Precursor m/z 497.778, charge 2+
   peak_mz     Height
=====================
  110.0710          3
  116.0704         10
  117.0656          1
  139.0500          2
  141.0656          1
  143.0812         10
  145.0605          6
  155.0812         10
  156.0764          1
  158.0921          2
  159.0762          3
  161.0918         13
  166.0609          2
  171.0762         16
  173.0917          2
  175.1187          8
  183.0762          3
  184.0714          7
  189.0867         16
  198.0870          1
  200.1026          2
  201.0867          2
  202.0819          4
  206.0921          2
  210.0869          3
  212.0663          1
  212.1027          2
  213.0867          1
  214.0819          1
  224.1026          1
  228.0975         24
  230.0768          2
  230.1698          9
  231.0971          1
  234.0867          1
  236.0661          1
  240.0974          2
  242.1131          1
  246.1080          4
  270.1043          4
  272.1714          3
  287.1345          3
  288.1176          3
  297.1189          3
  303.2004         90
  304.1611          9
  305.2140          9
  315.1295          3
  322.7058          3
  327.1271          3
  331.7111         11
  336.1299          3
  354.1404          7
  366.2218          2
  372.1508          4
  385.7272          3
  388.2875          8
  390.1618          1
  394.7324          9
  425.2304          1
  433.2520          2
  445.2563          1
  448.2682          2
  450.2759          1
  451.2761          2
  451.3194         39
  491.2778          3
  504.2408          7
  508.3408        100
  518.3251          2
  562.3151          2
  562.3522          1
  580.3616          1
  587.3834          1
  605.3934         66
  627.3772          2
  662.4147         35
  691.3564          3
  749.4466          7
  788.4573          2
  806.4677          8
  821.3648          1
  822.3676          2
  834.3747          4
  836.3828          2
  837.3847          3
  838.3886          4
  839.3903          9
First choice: STGSGPGK[TMTpro]
Posterior probability: 0.99
Other candidates: nothing close
Modifications: a TMTpro tag on K8
Monoisotopic mass: 993.5416 Da
Intensity explained: 60%
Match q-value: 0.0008
Protein: Ubiquitin-associated protein 2 (Ubap2, Q91VX2)
Protein positions: 1008-1015
Protein's organism: Mus musculus
Precursor neutral mass: 993.541 Da
Order taken from the database: S1-T2
Peaks accounted for:
117.0656: internal-GS-CO
141.0656: internal-TG-H2O
145.0605: internal-GS
155.0812: internal-GP
159.0762: internal-TG
161.0918: a2
171.0762: b2-H2O
184.0714: internal-GSG-H2O
189.0867: b2
202.0819: internal-GSG
212.1027: internal-GPG
224.1026: internal-SGP-H2O
228.0975: b3-H2O
242.1131: internal-SGP
246.1080: b3
305.2140: tag ion
315.1295: b4-H2O
331.7111: y4 2+
366.2218: y5-H2O 2+
372.1508: b5-H2O
390.1618: b5
394.7324: y6-H2O 2+
445.2563: y7-H2O 2+
451.3194: y1
508.3408: y2
587.3834: y3-H2O
605.3934: y3
662.4147: y4
749.4466: y5
788.4573: y6-H2O
806.4677: y6

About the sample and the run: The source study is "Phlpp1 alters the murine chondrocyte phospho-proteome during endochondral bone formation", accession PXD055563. Organism(s): Mus musculus. Experimental condition: material: chondrocytes; extract: total protein (unenriched); fraction: 03. Digest: trypsin. Acquisition instrument: Orbitrap Fusion Lumos.